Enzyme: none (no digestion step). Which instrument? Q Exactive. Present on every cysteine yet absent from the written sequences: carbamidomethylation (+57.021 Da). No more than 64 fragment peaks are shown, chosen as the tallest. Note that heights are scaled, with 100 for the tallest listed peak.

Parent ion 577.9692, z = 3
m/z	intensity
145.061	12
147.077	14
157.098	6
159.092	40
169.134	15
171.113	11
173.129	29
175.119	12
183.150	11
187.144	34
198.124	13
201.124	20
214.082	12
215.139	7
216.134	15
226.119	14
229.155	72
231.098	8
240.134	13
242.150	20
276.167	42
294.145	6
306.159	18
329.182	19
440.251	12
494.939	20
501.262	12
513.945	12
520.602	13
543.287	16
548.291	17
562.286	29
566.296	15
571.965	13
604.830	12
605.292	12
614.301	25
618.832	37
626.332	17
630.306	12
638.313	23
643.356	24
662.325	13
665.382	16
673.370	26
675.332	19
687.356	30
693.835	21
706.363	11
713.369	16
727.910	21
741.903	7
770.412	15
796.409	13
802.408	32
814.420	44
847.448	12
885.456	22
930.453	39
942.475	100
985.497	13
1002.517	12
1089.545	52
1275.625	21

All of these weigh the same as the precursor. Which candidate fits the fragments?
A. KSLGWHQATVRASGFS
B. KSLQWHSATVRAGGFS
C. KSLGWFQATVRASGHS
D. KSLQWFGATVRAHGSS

Answer: D

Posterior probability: 0.99
Interpreted peaks: 145.061 (internal GS), 159.092 (immonium W), 173.129 (internal SL-CO), 198.124 (b2-H2O), 201.124 (internal SL), 216.134 (b2), 242.150 (internal LQ), 329.182 (internal SLQ), 440.251 (b4-NH3), 501.262 (b9-H2O(2+)), 571.965 (precursor-H2O(3+)), 614.301 (y6), 626.332 (b5-NH3), 638.313 (y12(2+)), 643.356 (b5), 673.370 (b12(2+)), 693.835 (y13-NH3(2+)), 713.369 (y7), 741.903 (b13(2+)), 770.412 (b14(2+)), 796.409 (y8-H2O), 802.408 (y15(2+)), 814.420 (y8), 847.448 (b7), 885.456 (y9), 942.475 (y10), 1089.545 (y11), 1275.625 (y12)